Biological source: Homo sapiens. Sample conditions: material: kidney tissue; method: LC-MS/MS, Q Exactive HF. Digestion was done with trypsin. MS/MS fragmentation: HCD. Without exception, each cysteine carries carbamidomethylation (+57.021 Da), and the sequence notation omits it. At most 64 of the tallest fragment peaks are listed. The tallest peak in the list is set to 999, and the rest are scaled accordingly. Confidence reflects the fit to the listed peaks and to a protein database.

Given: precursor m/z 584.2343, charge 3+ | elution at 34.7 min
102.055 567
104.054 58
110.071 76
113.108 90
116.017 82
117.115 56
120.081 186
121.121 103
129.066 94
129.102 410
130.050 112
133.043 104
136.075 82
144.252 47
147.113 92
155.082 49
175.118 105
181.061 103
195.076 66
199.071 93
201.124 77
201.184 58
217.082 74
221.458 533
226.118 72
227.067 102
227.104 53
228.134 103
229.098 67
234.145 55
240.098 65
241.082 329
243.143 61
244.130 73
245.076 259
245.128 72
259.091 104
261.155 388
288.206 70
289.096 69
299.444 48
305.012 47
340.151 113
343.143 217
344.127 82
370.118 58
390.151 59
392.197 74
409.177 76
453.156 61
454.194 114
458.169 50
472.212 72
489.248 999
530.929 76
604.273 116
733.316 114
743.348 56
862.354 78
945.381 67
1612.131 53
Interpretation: EDLNCQEEEDPMNK, probability 99%
Calculated mass: 1749.6822 Da
Mass error: -0.6 ppm
Matched intensity: 63%
Protein match: Eukaryotic translation initiation factor 3 subunit G (EIF3G, O75821)
Residues: 135-148
Organism: Homo sapiens
Observed mass: 1749.681 Da
Peak identities:
489.248,y4
102.055,a1
129.102,y1-H2O
261.155,y2
241.082,int. EE-H2O
245.076,b2
343.143,int. PMN
604.273,y5
454.194,b4-H2O
733.316,y6
340.151,b3-H2O
259.091,int. EE
133.043,immonium C(cam)
228.134,int. LN
227.067,b2-H2O
147.113,y1
344.127,int. DPM
862.354,y7
392.197,y3
217.082,a2
244.130,y2-NH3
245.128,y4++
472.212,b4
289.096,int. CQ
229.098,int. PM
243.143,y2-H2O
104.054,immonium M
458.169,int. DPMN